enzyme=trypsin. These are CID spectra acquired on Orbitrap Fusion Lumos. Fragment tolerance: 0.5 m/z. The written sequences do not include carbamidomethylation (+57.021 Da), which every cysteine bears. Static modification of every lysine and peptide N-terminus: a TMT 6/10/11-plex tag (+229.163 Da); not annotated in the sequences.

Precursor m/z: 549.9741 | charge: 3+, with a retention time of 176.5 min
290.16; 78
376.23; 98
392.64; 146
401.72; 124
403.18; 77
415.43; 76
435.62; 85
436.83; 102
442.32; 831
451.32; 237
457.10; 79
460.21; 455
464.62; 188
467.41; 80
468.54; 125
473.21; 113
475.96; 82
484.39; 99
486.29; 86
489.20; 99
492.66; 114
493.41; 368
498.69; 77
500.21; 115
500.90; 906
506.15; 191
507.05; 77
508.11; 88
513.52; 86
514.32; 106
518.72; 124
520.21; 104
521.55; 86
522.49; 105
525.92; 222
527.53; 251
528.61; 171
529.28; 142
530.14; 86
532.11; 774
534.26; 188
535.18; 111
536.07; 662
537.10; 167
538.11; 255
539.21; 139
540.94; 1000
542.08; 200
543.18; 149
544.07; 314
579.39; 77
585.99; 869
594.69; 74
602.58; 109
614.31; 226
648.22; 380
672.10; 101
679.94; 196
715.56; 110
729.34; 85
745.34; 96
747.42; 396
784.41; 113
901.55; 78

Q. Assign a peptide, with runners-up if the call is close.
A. DTGVISVVTSGLDR
Conf.: very strong

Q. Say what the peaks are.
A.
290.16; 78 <y2>
376.23; 98 <unassigned>
392.64; 146 <unassigned>
401.72; 124 <unassigned>
403.18; 77 <y3>
415.43; 76 <unassigned>
435.62; 85 <unassigned>
436.83; 102 <unassigned>
442.32; 831 <b7-H2O++>
451.32; 237 <b7++>
457.10; 79 <unassigned>
460.21; 455 <y4>
464.62; 188 <unassigned>
467.41; 80 <y9++>
468.54; 125 <unassigned>
473.21; 113 <unassigned>
475.96; 82 <unassigned>
484.39; 99 <unassigned>
486.29; 86 <unassigned>
489.20; 99 <unassigned>
492.66; 114 <unassigned>
493.41; 368 <unassigned>
498.69; 77 <unassigned>
500.21; 115 <unassigned>
500.90; 906 <b8++>
506.15; 191 <unassigned>
507.05; 77 <unassigned>
508.11; 88 <unassigned>
513.52; 86 <unassigned>
514.32; 106 <unassigned>
518.72; 124 <unassigned>
520.21; 104 <unassigned>
521.55; 86 <unassigned>
522.49; 105 <unassigned>
525.92; 222 <unassigned>
527.53; 251 <unassigned>
528.61; 171 <unassigned>
529.28; 142 <y5-H2O>
530.14; 86 <unassigned>
532.11; 774 <unassigned>
534.26; 188 <unassigned>
535.18; 111 <unassigned>
536.07; 662 <unassigned>
537.10; 167 <unassigned>
538.11; 255 <unassigned>
539.21; 139 <unassigned>
540.94; 1000 <unassigned>
542.08; 200 <unassigned>
543.18; 149 <unassigned>
544.07; 314 <parent-H2O+++>
579.39; 77 <unassigned>
585.99; 869 <b10-H2O++>
594.69; 74 <b10++>
602.58; 109 <unassigned>
614.31; 226 <unassigned>
648.22; 380 <y6>
672.10; 101 <unassigned>
679.94; 196 <b12++>
715.56; 110 <b5>
729.34; 85 <unassigned>
745.34; 96 <unassigned>
747.42; 396 <y7>
784.41; 113 <b6-H2O>
901.55; 78 <b7>

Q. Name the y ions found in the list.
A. y2, y3, y4, y6, y7 and y9.

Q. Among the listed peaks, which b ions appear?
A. b5, b7, b8, b10 and b12.

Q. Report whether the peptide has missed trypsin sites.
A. Zero.

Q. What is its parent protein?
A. Cadherin-1 (Cdh1, Q9R0T4), residues 326 to 339.